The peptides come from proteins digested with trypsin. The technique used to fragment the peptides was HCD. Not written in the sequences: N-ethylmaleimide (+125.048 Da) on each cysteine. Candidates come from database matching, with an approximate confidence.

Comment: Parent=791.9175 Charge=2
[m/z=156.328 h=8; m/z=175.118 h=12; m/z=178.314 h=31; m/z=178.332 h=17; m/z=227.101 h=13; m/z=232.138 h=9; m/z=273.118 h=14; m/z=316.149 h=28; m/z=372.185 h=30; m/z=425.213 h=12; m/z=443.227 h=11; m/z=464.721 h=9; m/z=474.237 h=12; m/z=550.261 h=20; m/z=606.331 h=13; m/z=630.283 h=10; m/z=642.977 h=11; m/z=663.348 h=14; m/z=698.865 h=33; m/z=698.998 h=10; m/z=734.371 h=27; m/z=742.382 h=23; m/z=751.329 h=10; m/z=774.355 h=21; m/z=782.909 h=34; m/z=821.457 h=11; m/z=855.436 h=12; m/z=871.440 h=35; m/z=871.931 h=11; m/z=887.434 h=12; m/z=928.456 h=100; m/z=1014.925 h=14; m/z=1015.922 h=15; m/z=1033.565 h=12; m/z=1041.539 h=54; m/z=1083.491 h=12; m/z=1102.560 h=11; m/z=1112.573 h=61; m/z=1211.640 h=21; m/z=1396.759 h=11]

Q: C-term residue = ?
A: Residue: arginine (R).

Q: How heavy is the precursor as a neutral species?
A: That works out to 1581.820 Da: (m/z − 1.00728) × 2.

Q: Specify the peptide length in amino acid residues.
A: 18 residues in total.

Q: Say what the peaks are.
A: 175.118 is y1 +R, 550.261 is y6, 663.348 is y7 +L, 734.371 is y8 +A, 871.440 is y9 +H, 928.456 is y10 +G, 1041.539 is y11 +L, 1112.573 is y12 +A, 1211.640 is y13 +V, 606.331 is y13++, 698.865 is y16++ +GGA, 742.382 is y17++ +S, 372.185 is b5, 1033.565 is b12, 782.909 is parent-H2O++, 273.118 is internal SGGA

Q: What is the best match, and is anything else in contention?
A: VSGGAVALGHALGSSGSR
Match probability: 0.99

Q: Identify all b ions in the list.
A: b5 and b12.